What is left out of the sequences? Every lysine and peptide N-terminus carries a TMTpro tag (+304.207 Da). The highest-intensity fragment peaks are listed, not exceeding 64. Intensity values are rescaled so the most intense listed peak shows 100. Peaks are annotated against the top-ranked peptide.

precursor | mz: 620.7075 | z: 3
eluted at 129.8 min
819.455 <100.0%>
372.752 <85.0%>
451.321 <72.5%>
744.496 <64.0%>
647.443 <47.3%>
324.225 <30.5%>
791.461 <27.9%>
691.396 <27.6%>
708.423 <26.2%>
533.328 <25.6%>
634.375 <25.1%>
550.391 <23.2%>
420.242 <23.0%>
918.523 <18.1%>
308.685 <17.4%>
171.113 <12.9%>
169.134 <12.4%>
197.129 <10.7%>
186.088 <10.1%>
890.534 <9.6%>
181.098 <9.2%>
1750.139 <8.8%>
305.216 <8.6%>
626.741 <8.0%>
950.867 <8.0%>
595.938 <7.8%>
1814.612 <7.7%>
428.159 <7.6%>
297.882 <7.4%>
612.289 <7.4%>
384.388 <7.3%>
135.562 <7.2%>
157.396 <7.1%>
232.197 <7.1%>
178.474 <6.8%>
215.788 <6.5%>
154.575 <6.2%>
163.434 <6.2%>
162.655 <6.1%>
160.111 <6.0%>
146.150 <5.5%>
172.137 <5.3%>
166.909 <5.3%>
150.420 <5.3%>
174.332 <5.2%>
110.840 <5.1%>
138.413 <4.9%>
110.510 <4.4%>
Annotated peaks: 451.321 is y1, 550.391 is y2, 647.443 is y3, 324.225 is y3(2+), 744.496 is y4, 372.752 is y4(2+), 420.242 is b1, 533.328 is b2, 634.375 is b3, 691.396 is b4, 819.455 is b5, 918.523 is b6, 791.461 is a5, 890.534 is a6, 169.134 is internal-VP-CO, 186.088 is internal-GQ, 197.129 is internal-VP, 305.216 is tag ion
Match: DLTGQVPTPPVK
Estimated confidence: 99%
Modifications: only the fixed ones | Molecular formula: C72[13C]14H144N16[15N]4O24 | Error: -0.4 ppm | Explained intensity: 72% | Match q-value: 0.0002 | Protein match: Microtubule-associated protein 1B (Map1b, P14873) | Position in protein: 520-531 | Organism: Mus musculus | Stretches of unproven order: P7-T8

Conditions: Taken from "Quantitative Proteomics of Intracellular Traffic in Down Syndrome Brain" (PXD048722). Sample from Mus musculus. Sample conditions: strain: Ts65Dn x B6C3F1 offspring; material: cerebral cortex synaptic fraction; extract: Triton-insoluble synaptic fraction. For digestion, trypsin was used. Recorded on Orbitrap Fusion.